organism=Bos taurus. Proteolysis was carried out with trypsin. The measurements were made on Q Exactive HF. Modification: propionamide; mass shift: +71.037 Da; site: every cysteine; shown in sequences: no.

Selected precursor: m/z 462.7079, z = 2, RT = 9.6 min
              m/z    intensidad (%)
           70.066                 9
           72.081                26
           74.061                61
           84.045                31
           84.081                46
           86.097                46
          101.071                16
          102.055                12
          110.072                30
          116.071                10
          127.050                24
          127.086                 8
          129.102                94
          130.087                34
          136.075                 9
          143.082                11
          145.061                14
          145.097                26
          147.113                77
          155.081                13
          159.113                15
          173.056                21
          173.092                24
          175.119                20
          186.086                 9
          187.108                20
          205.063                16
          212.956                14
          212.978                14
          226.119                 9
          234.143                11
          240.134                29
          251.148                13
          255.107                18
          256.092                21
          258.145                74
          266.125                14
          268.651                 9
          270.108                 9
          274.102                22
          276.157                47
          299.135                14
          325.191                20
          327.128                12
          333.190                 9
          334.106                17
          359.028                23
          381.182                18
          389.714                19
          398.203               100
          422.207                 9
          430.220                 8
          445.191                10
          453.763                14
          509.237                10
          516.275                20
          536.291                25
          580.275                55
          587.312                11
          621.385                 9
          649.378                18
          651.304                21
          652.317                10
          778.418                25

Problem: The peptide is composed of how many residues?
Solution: 9 residues.

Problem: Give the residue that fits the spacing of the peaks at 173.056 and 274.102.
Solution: The two peaks differ by 101.046; this matches threonine (T), residue mass 101.048.

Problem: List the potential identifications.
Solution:
1. GDTAAQM(+15.99)SK, probability 0.99

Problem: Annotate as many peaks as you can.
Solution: 74.061 immonium T, 84.045 immonium Q-NH3, 84.081 immonium K-NH3, 101.071 immonium Q, 129.102 y1-H2O+, 130.087 y1-NH3+, 145.061 a2+, 147.113 y1+, 173.056 b2+, 234.143 y2+, 256.092 b3-H2O+, 274.102 b3+, 327.128 b4-H2O+, 381.182 y3+, 509.237 y4+, 516.275 y5-CH4SO+, 580.275 y5+, 587.312 y6-CH4SO+, 651.304 y6+

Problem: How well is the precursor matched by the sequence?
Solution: The deviation from the calculated m/z of 462.7082 is -0.6 ppm.

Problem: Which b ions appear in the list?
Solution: b2 and b3.

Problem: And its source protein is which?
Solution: Leukocyte elastase inhibitor (SERPINB1, Q1JPB0), residues 48 to 56.

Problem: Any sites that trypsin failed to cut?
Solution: None.